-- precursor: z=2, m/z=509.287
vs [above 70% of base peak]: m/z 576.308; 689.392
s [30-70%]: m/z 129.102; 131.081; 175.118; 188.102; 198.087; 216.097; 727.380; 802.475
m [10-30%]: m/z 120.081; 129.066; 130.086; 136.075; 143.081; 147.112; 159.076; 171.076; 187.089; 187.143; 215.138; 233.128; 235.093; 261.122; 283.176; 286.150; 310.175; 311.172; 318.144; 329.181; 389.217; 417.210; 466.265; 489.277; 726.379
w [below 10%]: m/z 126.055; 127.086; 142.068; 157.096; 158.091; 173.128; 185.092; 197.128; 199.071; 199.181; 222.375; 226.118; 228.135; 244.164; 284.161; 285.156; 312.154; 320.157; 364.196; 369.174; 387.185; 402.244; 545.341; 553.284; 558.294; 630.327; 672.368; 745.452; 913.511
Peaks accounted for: 175.12 y1, 402.24 y3, 489.28 y4, 576.31 y5, 689.39 y6, 802.48 y7, 216.10 b2, 329.18 b3, 158.09 y1-NH3, 286.15 y2-NH3, 558.29 y5-H2O, 672.37 y6-NH3, 198.09 b2-H2O, 199.07 b2-NH3, 311.17 b3-H2O, 312.15 b3-NH3, 188.10 a2, 187.14 int. TL-CO, 197.13 int. TL-H2O, 215.14 int. TL, 228.14 int. VQ
Candidate sequences:
#1 NTLLSSVQR, 99%
Chemical formula: C42H76N14O15
Explained intensity: 50%
Bond coverage: 6 of 8
Species: Mus musculus
Precursor neutral mass: 1016.559 Da
Order not fixed by the main ion series: N1-T2, V7-Q8

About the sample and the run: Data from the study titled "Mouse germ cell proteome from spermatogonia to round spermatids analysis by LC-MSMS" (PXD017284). Source species: Mus musculus. Sample conditions: material: male germ cells; fraction: fraction 4. Cleavage enzyme: trypsin. Mass spectrometer: Q Exactive HF. Fragmentation method: HCD.